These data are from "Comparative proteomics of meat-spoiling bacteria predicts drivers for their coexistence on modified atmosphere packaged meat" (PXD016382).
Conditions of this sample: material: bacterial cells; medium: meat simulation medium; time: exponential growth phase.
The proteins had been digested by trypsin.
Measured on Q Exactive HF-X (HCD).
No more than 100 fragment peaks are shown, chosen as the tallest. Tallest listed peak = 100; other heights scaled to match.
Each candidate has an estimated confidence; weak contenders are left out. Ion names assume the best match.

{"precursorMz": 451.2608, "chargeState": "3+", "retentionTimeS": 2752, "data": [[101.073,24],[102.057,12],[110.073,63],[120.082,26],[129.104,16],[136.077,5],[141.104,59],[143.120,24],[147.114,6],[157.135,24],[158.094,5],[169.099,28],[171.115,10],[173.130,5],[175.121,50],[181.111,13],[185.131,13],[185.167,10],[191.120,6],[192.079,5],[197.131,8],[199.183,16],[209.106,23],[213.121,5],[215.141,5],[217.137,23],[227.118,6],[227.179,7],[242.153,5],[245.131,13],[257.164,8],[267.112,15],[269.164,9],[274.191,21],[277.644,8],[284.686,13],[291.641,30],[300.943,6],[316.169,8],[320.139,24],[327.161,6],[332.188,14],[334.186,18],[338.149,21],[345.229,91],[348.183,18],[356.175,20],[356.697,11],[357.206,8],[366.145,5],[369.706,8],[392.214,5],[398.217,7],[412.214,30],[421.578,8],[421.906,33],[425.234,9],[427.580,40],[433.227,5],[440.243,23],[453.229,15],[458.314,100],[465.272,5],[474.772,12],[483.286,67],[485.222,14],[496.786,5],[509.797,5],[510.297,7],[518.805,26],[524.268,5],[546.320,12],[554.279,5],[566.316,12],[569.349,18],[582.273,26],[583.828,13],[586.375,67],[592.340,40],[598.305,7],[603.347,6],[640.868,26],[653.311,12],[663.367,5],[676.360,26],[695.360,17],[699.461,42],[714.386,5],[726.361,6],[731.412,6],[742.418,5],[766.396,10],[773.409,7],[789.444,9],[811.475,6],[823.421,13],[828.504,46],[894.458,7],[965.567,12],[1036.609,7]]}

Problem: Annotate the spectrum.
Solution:
mz,ion
458.314,y4
345.229,y3
586.375,y5
483.286,y8(2+)
110.073,imm(H)
141.104,a2
175.121,y1
828.504,y7
699.461,y6
427.580,y11(3+)
592.340,y10(2+)
169.099,b2
582.273,PFAHE internal
640.868,y11(2+)
518.805,y9(2+)
120.082,imm(F)
157.135,IA-28 internal
143.120,AV-28 internal
320.139,AHE-18 internal
101.073,imm(Q)
209.106,AH internal
217.137,PF-28 internal
338.149,AHE internal
274.191,y2
356.175,FAH internal
569.349,y5-17
695.360,PFAHEL internal
267.112,HE internal
453.229,PFAH internal
485.222,FAHE internal
583.828,y10-17(2+)
181.111,AH-28 internal
185.131,IA internal
245.131,PF internal
102.057,imm(E)
965.567,y8
474.772,y8-17(2+)
653.311,b6
171.115,AV internal
766.396,b7
316.169,b3
257.164,y2-17
894.458,b8
1036.609,y9
327.161,b6(2+)
811.475,y7-17
524.268,b5
242.153,LQ internal
158.094,y1-17
509.797,y9-18(2+)

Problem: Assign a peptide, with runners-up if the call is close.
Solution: APFAHELQIAVR, firm